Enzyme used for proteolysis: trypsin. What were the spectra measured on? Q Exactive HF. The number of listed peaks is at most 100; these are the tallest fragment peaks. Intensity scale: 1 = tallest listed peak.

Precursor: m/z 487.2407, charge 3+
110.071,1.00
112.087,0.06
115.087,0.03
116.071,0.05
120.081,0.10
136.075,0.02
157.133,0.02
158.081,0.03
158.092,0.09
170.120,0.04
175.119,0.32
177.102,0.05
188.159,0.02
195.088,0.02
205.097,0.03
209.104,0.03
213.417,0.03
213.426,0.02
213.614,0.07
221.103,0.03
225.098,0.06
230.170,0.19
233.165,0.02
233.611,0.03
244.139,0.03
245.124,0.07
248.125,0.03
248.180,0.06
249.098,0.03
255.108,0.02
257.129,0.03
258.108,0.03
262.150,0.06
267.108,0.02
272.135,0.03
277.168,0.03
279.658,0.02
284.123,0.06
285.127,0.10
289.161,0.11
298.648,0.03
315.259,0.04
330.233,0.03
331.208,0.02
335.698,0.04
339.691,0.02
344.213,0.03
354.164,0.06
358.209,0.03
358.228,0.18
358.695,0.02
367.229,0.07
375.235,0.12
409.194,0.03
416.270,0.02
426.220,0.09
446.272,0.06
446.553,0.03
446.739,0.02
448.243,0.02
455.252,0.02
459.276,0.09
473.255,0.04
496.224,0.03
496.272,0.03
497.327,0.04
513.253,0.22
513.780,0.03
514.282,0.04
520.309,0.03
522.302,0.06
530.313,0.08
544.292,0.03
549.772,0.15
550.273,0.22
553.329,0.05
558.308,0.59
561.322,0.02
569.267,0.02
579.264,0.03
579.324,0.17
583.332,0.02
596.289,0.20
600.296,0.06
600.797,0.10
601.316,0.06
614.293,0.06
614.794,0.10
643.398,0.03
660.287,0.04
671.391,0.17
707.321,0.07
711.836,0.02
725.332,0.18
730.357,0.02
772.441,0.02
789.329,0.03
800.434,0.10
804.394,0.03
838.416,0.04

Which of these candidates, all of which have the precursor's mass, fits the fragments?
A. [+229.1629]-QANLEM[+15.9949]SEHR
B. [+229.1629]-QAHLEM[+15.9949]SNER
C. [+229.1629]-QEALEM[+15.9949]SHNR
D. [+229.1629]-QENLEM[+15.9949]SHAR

C fits best.

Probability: 99%
Fragment ions: 110.071 -> imm H, 112.087 -> imm R-NH3, 158.092 -> y1-NH3, 175.119 -> y1, 213.614 -> y3 2+, 225.098 -> internal SH, 230.170 -> tag ion, 248.125 -> y4-H2O 2+, 257.129 -> y4 2+, 272.135 -> y2-NH3, 289.161 -> y2, 330.233 -> a1, 358.228 -> b1, 409.194 -> y3-NH3, 426.220 -> y3, 459.276 -> a2, 496.224 -> y4-NH3, 513.253 -> y4, 530.313 -> a3, 558.308 -> b3, 596.289 -> y5-CH4SO, 643.398 -> a4, 660.287 -> y5, 671.391 -> b4, 725.332 -> y6-CH4SO, 730.357 -> p 2+, 772.441 -> a5, 789.329 -> y6, 800.434 -> b5, 838.416 -> y7-CH4SO